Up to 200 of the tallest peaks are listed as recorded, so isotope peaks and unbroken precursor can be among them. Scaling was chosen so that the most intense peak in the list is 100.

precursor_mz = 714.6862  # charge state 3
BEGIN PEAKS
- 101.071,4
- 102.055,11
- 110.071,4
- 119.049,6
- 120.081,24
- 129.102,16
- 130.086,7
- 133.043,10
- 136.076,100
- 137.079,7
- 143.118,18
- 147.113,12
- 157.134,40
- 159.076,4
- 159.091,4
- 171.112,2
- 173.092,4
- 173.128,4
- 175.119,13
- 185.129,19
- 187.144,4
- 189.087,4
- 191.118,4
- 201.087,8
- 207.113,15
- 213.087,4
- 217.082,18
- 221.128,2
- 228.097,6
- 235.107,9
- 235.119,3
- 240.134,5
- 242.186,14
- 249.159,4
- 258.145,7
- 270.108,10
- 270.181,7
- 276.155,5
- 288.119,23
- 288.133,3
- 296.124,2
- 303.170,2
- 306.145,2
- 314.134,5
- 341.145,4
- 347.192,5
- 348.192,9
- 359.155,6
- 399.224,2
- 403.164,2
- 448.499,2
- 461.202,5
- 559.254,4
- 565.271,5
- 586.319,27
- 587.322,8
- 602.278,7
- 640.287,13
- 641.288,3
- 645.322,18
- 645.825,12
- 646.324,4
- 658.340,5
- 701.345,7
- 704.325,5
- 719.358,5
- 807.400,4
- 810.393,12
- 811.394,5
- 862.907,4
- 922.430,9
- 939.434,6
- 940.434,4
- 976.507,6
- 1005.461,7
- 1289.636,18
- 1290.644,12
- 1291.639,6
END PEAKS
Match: ALYASEAFPTDFKDPAAAEK
Probability correct: 99%
Formula: C98H144N22O32; Calculated monoisotopic mass: 2141.0317 Da; Precursor error: +2.4 ppm; Explained intensity: 71%; Cleavages seen: 10 of 19; From protein: Serpin family A member 3 (SERPINA3, F6ZLR1); Position in protein: 209-228; Protein's organism: Equus caballus; Observed mass: 2141.037 Da; Order not fixed by the main ion series: A1-L2, A4-F8, P9-D11, F12-K13, P15-A16
Labelled peaks: 147.113 (y1); 276.155 (y2); 347.192 (y3); 586.319 (y6); 701.345 (y7); 976.507 (y9); 1289.636 (y12); 645.322 (y12^2); 185.129 (b2); 348.192 (b3); 862.907 (b16^2); 129.102 (y1-18); 130.086 (y1-17); 258.145 (y2-18); 157.134 (a2); 159.076 (internal AS); 173.092 (internal EA-28); 189.087 (internal SE-28); 201.087 (internal EA); 207.113 (internal YA-28); 213.087 (internal DP); 217.082 (internal SE); 235.107 (internal YA); 240.134 (internal PAA); 270.108 (internal ASE-18); 288.119 (internal ASE); 296.124 (internal PTD-18); 314.134 (internal PTD); 359.155 (internal ASEA); 461.202 (internal FPTD); 704.325 (internal PTDFKD); 102.055 (imm E); 120.081 (imm F); 136.076 (imm Y); 137.079 (imm Y isotope); 587.322 (y6 isotope); 645.825 (y12^2 isotope); 646.324 (y12^2 2nd isotope); 1290.644 (y12 isotope); 1291.639 (y12 2nd isotope)

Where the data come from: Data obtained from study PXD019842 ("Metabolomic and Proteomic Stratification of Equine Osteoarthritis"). The sample was prepared from Equus caballus. Experimental condition: material: synovial fluid; extract: ProteoMiner depleted. Enzyme: trypsin. Which instrument? Q Exactive.